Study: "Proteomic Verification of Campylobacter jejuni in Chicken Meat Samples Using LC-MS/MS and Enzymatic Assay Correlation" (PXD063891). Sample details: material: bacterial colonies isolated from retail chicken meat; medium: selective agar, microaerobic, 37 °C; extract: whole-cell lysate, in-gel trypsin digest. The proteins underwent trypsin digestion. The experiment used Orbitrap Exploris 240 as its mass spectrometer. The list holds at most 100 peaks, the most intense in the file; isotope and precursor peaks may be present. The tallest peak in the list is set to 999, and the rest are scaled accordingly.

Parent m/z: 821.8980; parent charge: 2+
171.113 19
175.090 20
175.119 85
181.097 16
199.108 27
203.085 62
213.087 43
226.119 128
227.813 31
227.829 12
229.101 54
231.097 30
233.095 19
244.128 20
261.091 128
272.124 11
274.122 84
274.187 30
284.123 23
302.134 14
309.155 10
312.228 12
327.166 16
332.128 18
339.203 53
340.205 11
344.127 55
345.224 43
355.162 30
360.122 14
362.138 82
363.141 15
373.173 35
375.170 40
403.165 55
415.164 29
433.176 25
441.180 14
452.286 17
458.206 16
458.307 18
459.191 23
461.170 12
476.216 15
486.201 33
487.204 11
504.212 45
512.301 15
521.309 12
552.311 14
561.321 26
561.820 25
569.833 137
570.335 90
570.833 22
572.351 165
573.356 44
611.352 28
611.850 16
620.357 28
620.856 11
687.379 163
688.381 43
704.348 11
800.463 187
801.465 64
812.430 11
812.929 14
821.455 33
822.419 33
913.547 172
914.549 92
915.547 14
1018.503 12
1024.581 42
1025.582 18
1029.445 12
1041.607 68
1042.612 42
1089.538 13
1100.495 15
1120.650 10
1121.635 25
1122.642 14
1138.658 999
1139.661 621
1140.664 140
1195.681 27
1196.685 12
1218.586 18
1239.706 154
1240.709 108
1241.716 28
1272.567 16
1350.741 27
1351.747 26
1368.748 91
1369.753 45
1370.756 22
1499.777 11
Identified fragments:
mz,ion
175.12,y1
1029.45,y8
1100.50,y9
1272.57,y11
Proposed sequence: LASVTAAYWTEMSGR (moderate)
Precursor neutral mass: 1641.781 Da